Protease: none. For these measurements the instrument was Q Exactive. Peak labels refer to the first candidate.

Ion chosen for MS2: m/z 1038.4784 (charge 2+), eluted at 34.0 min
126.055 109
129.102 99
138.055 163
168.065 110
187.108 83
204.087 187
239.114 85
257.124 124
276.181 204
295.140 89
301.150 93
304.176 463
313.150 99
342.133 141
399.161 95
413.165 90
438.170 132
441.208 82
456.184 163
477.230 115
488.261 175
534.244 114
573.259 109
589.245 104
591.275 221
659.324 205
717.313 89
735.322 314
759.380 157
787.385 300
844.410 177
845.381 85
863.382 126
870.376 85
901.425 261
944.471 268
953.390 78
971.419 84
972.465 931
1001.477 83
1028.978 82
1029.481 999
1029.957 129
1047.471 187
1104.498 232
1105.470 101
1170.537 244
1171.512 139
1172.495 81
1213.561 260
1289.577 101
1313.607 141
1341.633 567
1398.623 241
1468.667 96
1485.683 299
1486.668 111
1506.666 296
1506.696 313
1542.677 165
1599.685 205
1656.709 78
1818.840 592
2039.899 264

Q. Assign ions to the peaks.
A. 477.230 [y6], 534.244 [y7 +G], 591.275 [y8 +G], 735.322 [y10 +GS], 863.382 [y11 +Q], 1047.471 [y13 +PS], 1104.498 [y14 +G], 1289.577 [y17 +GGA], 304.176 [b2 +RF], 488.261 [b4 +PS], 659.324 [b6 +GN], 787.385 [b7 +Q], 844.410 [b8 +G], 901.425 [b9 +G], 972.465 [b10 +A], 1029.481 [b11 +G], 1213.561 [b13 +PS], 1341.633 [b14 +Q], 1485.683 [b16 +GS], 1542.677 [b17 +G], 187.108 [y2-H2O], 301.150 [y4-H2O], 573.259 [y8-H2O], 717.313 [y10-H2O], 845.381 [y11-H2O], 1468.667 [b16-NH3], 971.419 [b23-NH3^2], 276.181 [a2], 944.471 [a10], 1029.957 [precursor-NH3^2], 295.140 [int PSQ-H2O], 313.150 [int PSQ]

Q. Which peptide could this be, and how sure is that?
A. RFPSGNQGGAGPSQGSGGGTGGSV (confident)